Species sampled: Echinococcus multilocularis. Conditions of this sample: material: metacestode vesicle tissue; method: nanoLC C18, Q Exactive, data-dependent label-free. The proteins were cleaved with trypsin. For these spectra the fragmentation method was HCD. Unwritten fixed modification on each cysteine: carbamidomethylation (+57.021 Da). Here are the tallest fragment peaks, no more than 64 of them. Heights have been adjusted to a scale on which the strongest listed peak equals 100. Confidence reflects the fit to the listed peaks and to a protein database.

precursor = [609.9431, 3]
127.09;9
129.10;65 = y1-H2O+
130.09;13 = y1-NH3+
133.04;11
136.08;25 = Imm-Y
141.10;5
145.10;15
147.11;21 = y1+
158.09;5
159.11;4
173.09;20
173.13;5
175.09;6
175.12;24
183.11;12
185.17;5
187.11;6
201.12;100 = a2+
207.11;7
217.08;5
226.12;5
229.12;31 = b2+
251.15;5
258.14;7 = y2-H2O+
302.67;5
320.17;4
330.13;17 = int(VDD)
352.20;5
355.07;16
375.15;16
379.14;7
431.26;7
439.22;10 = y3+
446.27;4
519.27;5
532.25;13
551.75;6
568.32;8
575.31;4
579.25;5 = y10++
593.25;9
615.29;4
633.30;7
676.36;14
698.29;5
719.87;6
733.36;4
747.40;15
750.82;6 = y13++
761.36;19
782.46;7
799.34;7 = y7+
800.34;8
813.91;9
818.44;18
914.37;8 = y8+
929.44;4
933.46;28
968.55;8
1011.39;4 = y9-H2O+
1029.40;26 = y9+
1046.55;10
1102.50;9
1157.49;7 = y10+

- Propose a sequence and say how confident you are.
  DLVDDIKDDTSGDYEK
ID confidence: 99%
Probable second peptide in the scan: TAIDAATEAISR (2+), giving b2+ 173.09, y1+ 175.12, y4+ 446.27, y5+ 575.31, y6+ 676.36, y7+ 747.40, y8+ 818.44, y9+ 933.46, y10+ 1046.55